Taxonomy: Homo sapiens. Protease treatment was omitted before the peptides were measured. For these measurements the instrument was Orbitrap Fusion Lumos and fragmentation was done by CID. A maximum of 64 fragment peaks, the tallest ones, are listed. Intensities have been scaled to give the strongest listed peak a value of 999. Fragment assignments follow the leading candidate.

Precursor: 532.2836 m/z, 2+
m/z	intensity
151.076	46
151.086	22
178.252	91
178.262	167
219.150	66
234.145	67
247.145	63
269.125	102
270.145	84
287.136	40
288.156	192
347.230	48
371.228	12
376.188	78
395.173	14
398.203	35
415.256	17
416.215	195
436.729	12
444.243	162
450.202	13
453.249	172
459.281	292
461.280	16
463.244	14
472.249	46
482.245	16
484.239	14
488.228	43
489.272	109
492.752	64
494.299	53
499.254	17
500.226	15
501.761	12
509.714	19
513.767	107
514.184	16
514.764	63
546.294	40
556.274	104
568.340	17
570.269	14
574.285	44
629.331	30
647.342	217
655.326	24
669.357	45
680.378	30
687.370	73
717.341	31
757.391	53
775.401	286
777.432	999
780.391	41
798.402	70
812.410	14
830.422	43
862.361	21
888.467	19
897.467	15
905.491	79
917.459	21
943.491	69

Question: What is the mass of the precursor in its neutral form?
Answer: A neutral mass of 1062.553 Da follows from (m/z − 1.00728) × 2.

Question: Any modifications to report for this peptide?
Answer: Negative.

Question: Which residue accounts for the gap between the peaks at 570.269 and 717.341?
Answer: The gap is 147.072, which matches phenylalanine (F), residue mass 147.068.

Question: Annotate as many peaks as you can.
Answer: 234.145 is y2; 347.230 is y3; 494.299 is y4; 680.378 is y5; 777.432 is y6; 905.491 is y7; 453.249 is y7++; 287.136 is b3; 570.269 is b5; 717.341 is b6; 830.422 is b7; 917.459 is b8; 888.467 is y7-NH3; 444.243 is y7-H2O++; 269.125 is b3-H2O; 812.410 is b7-H2O

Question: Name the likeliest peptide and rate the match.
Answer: GTQPWFISK
Confidence: 0.99

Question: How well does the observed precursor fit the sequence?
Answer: Using the theoretical m/z of 532.2822, one obtains an error of +2.6 ppm.

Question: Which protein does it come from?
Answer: Myosin light chain kinase, smooth muscle (MYLK, Q15746), residues 718 to 726.

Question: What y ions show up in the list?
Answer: y2, y3, y4, y5, y6 and y7.